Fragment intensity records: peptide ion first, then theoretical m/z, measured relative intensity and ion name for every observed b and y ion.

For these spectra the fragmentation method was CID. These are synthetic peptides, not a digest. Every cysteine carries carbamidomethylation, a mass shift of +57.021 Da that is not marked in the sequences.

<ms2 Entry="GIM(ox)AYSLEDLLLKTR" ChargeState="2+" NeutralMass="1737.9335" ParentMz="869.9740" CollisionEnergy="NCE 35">
<productMz>276.17 318.15 389.19 404.26 517.35 550.84 552.25 594.35 630.43 639.28 675.89 711.40 732.39 743.51 752.36 782.92 784.92 841.46 858.54 881.41 987.58 996.43 1100.67 1109.52 1187.70 1222.60 1335.69 1350.76 1421.80 1564.83</productMz>
<RelativeIntensity>10 10 9 22 29 1 10 5 22 5 8 14 1 61 4 1 54 9 36 2 50 11 40 15 100 10 7 34 20 4</RelativeIntensity>
<ion>"y2" "b3" "b4" "y3" "y4" "y9^2+" "b5" "y10^2+" "y5" "b6" "y11^2+" "y12^2+" "b13^2+" "y6" "b7" "b14^2+" "y13^2+" "y14^2+" "y7" "b8" "y8" "b9" "y9" "b10" "y10" "b11" "b12" "y11" "y12" "b14"</ion>
</ms2>

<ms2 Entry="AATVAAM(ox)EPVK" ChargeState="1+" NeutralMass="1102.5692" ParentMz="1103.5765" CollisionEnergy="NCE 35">
<productMz>343.23 414.23 472.28 485.27 619.31 632.31 690.35 761.35 858.40 860.45 957.47 961.50 1032.54</productMz>
<RelativeIntensity>24 4 48 10 44 10 54 100 5 20 32 25 3</RelativeIntensity>
<ion>"y3" "b5" "y4" "b6" "y5" "b7" "y6" "b8" "b9" "y8" "b10" "y9" "y10"</ion>
</ms2>

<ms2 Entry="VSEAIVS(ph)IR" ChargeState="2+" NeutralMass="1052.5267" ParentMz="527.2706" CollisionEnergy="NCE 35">
<productMz>175.12 187.11 288.20 316.15 387.19 434.22 455.20 477.74 500.27 554.27 599.34 667.35 738.39 766.34 867.43 954.47</productMz>
<RelativeIntensity>2 3 6 2 9 4 18 100 18 20 8 12 8 1 5 2</RelativeIntensity>
<ion>"y1" "b2" "y2" "b3" "b4" "y7^2+" "y3" "y8^2+" "b5" "y4" "b6" "y5" "y6" "b7" "y7" "y8"</ion>
</ms2>

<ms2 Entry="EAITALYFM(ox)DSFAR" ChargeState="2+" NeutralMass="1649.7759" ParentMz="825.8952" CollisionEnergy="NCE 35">
<productMz>246.16 314.17 393.22 415.22 445.20 480.26 486.26 526.73 583.27 595.28 599.34 618.79 669.31 725.86 742.32 761.37 762.40 889.39 909.47 1052.45 1056.51 1165.53 1171.53 1236.57 1258.57 1337.62 1405.63 1476.67 1521.74</productMz>
<RelativeIntensity>2 6 12 6 4 15 21 6 10 21 23 8 21 17 31 35 60 69 8 100 10 50 6 17 10 17 6 12 2</RelativeIntensity>
<ion>"y2" "b3" "y3" "b4" "y7^2+" "y4" "b5" "y8^2+" "y9^2+" "y5" "b6" "y10^2+" "y11^2+" "y12^2+" "y6" "y13^2+" "b7" "y7" "b8" "y8" "b9" "y9" "b10" "y10" "b11" "y11" "b12" "b13" "y13"</ion>
</ms2>

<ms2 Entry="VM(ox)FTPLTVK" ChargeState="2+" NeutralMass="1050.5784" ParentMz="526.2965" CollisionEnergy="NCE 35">
<productMz>246.18 247.11 347.23 394.18 476.76 495.23 557.37 658.41 705.36 805.48 806.41 905.48 952.52</productMz>
<RelativeIntensity>2 20 2 6 25 4 14 16 1 100 29 1 2</RelativeIntensity>
<ion>"y2" "b2" "y3" "b3" "y8^2+" "b4" "y5" "y6" "b6" "y7" "b7" "b8" "y8"</ion>
</ms2>

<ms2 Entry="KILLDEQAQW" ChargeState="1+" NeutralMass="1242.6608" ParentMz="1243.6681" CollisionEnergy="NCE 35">
<productMz>355.27 468.35 532.25 583.38 712.42 776.32 840.48 889.41 911.52 1002.49 1039.58 1115.57</productMz>
<RelativeIntensity>2 11 2 42 26 2 36 4 75 6 100 6</RelativeIntensity>
<ion>"b3" "b4" "y4" "b5" "b6" "y6" "b7" "y7" "b8" "y8" "b9" "y9"</ion>
</ms2>

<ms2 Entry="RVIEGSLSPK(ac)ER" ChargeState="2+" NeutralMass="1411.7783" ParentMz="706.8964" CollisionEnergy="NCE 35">
<productMz>256.18 304.16 369.26 429.74 458.25 470.27 474.27 498.30 522.77 555.32 571.32 579.31 619.84 628.85 642.36 658.35 755.44 771.44 842.47 858.47 915.49 939.53 1044.53 1109.63 1157.62 1238.67 1256.68</productMz>
<RelativeIntensity>3 2 9 2 1 12 2 57 1 11 17 3 2 2 16 16 16 9 57 8 100 3 15 18 24 46 30</RelativeIntensity>
<ion>"b2" "y2" "b3" "y7^2+" "y8^2+" "b9^2+" "y3" "b4" "y9^2+" "b5" "y4" "y10^2+" "b11^2+" "y11^2+" "b6" "y5" "b7" "y6" "b8" "y7" "y8" "b9" "y9" "b10" "y10" "b11" "y11"</ion>
</ms2>

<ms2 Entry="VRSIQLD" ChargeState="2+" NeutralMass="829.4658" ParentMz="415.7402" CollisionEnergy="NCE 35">
<productMz>134.04 247.13 256.18 292.68 349.22 375.19 456.29 575.30 584.35 697.44</productMz>
<RelativeIntensity>14 54 6 8 100 8 12 5 87 53</RelativeIntensity>
<ion>"y1" "y2" "b2" "b5^2+" "b6^2+" "y3" "b4" "y5" "b5" "b6"</ion>
</ms2>

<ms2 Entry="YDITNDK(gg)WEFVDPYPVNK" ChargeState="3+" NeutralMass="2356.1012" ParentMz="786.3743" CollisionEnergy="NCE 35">
<productMz>261.16 279.10 310.67 359.20 360.22 392.18 416.71 457.28 466.25 493.23 539.78 575.76 604.30 607.27 620.34 640.28 697.34 713.82 717.39 722.30 763.35 818.41 820.86 832.42 869.39 875.93 931.49 932.95 950.92 964.44 983.47 999.45 1040.01 1048.98 1078.56 1097.53 1106.01 1150.52 1207.60 1279.56 1426.63 1525.70 1640.72</productMz>
<RelativeIntensity>4 4 2 11 2 6 4 26 1 5 7 2 2 5 5 10 8 20 100 10 26 6 41 83 3 2 25 17 14 9 15 2 14 11 16 4 8 7 4 9 3 3 3</RelativeIntensity>
<ion>"y2" "b2" "y5^2+" "y6^2+" "y3" "b3" "y7^2+" "y4" "y8^2+" "b4" "y9^2+" "b8^2+" "y10^2+" "b5" "y5" "b9^2+" "y11^2+" "b10^2+" "y6" "b6" "b11^2+" "y12^2+" "b12^2+" "y7" "b13^2+" "y13^2+" "y8" "y14^2+" "b14^2+" "b7" "y15^2+" "b15^2+" "y16^2+" "b16^2+" "y9" "y17^2+" "b17^2+" "b8" "y10" "b9" "b10" "b11" "b12"</ion>
</ms2>

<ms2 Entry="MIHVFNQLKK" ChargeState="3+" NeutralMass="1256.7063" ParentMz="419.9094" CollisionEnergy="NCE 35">
<productMz>147.11 245.13 275.21 314.67 315.70 371.69 382.19 388.29 389.23 435.72 438.77 481.26 492.26 507.30 516.35 556.31 563.84 628.33 630.39 742.37 777.46 870.43 876.53 983.51</productMz>
<RelativeIntensity>3 8 1 2 7 4 20 5 5 2 15 3 25 100 2 10 36 2 2 1 4 1 2 2</RelativeIntensity>
<ion>"y1" "b2" "y2" "b5^2+" "y5^2+" "b6^2+" "b3" "y3" "y6^2+" "b7^2+" "y7^2+" "b4" "b8^2+" "y8^2+" "y4" "b9^2+" "y9^2+" "b5" "y5" "b6" "y6" "b7" "y7" "b8"</ion>
</ms2>

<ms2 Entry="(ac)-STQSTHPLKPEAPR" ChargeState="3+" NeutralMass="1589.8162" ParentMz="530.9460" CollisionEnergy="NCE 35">
<productMz>231.10 285.16 343.21 349.20 359.16 405.75 446.19 447.72 454.27 472.25 511.77 522.80 569.30 573.32 616.84 624.81 680.87 684.29 697.40 731.39 894.43 907.54 1022.53</productMz>
<RelativeIntensity>1 20 6 8 2 1 3 3 50 5 1 9 34 25 100 1 29 7 2 13 6 5 5</RelativeIntensity>
<ion>"b2" "y5^2+" "y3" "y6^2+" "b3" "y7^2+" "b4" "b8^2+" "y8^2+" "y4" "b9^2+" "y9^2+" "y5" "y10^2+" "y11^2+" "b11^2+" "y12^2+" "b6" "y6" "y13^2+" "b8" "y8" "b9"</ion>
</ms2>

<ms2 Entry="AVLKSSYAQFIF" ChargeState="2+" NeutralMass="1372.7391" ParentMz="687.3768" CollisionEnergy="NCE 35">
<productMz>279.17 284.20 412.29 426.24 474.76 499.32 548.30 554.30 586.36 602.32 604.84 625.33 749.42 788.40 820.46 948.51 962.46 1090.56 1095.58 1203.64 1208.67</productMz>
<RelativeIntensity>3 2 4 4 5 2 62 5 4 4 100 6 6 2 6 19 3 1 31 1 2</RelativeIntensity>
<ion>"y2" "b3" "b4" "y3" "b9^2+" "b5" "b10^2+" "y4" "b6" "y10^2+" "b11^2+" "y5" "b7" "y6" "b8" "b9" "y8" "y9" "b10" "y10" "b11"</ion>
</ms2>

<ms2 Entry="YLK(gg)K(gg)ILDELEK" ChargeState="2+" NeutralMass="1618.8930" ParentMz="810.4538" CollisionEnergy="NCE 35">
<productMz>276.16 277.15 389.24 518.28 519.29 551.82 616.34 633.31 672.38 728.92 737.40 746.39 761.43 859.48 874.51 987.60 1101.61 1102.63 1231.67 1343.75 1344.75 1456.84 1473.79</productMz>
<RelativeIntensity>6 2 7 42 41 2 5 44 100 15 11 62 34 38 27 36 58 52 10 9 18 2 12</RelativeIntensity>
<ion>"y2" "b2" "y3" "y4" "b3" "b7^2+" "b8^2+" "y5" "y9^2+" "y10^2+" "b10^2+" "y6" "b4" "y7" "b5" "b6" "y8" "b7" "b8" "y9" "b9" "y10" "b10"</ion>
</ms2>